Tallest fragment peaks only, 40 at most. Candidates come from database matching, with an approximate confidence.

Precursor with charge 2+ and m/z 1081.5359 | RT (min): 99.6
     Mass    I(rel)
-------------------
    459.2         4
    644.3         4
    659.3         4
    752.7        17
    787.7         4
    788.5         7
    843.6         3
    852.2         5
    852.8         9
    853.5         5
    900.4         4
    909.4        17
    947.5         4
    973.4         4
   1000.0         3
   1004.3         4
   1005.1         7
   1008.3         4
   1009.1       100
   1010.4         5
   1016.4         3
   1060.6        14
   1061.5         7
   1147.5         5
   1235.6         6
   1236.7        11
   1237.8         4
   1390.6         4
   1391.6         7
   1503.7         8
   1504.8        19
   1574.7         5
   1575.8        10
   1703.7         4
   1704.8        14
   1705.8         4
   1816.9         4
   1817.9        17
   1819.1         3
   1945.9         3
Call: (tmt)-LEGDSTDLSDQIAELQAQ
Reliability: highly likely
Elemental formula: C87[13C]4H149N22[15N]O37
Calculated mass: 2161.0589 Da
Intensity explained: 19%
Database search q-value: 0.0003
Species: Homo sapiens
Order not fixed by the main ion series: L1-D4, S5-D7, Q16-Q18
Marked peaks:
- 459.2: y4
- 644.3: b4
- 659.3: y6
- 900.4: y8
- 947.5: b7
- 1060.6: b8
- 1061.5: b8 iso1
- 1147.5: b9
- 1390.6: b11
- 1503.7: b12
- 1574.7: b13
- 1703.7: b14
- 1816.9: b15

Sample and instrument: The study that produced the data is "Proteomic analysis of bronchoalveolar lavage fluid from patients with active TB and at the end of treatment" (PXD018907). The sample material stems from Homo sapiens. Sample details: material: bronchoalveolar lavage fluid supernatant; mixed groups: active TB pretreatment and end of treatment in one TMT set; extract: albumin and IgG depleted, C18 StageTip fractionated peptides; fraction: fraction 3. The digesting enzyme was trypsin. Instrument: Orbitrap Fusion Lumos (fragmentation by CID). Fragment m/z values are accurate only to about 0.5.